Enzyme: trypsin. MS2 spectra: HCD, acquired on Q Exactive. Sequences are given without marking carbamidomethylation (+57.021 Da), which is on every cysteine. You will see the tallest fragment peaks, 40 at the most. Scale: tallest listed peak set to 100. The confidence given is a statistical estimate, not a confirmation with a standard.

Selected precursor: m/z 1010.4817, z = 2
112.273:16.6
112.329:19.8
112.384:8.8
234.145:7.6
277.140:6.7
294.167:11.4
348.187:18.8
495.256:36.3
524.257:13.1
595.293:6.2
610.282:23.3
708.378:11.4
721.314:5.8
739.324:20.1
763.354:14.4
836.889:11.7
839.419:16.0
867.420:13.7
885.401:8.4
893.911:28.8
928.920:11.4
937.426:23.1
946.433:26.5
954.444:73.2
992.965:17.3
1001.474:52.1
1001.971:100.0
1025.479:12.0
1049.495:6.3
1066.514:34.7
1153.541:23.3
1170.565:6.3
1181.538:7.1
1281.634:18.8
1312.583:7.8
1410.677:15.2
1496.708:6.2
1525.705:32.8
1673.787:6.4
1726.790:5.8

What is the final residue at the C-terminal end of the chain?
Lysine, symbol K.

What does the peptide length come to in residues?
17 residues long.

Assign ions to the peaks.
234.145 -> y2 +SK; 348.187 -> y3 +N; 495.256 -> y4 +F; 610.282 -> y5 +D; 739.324 -> y6 +E; 867.420 -> y7 +K; 1066.514 -> y9 +AQ; 1181.538 -> y10 +D; 1312.583 -> y11 +M; 1496.708 -> y13 +AL; 1726.790 -> y15 +TE; 294.167 -> b2 +HR; 524.257 -> b4 +TE; 595.293 -> b5 +A; 708.378 -> b6 +L; 839.419 -> b7 +M; 954.444 -> b8 +D; 1025.479 -> b9 +A; 1153.541 -> b10 +Q; 1281.634 -> b11 +K; 1410.677 -> b12 +E; 1525.705 -> b13 +D; 763.354 -> b13^2+; 836.889 -> b14^2+ +F; 893.911 -> b15^2+ +N; 937.426 -> b16^2+ +S; 721.314 -> y6-H2O; 1049.495 -> y9-NH3; 277.140 -> b2-NH3; 885.401 -> b15-NH3^2+; 928.920 -> b16-NH3^2+; 1001.474 -> parent-H2O^2+; 1001.971 -> parent-NH3^2+

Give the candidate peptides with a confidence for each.
#1 HRTEALMDAQKEDFNSK, probability 99%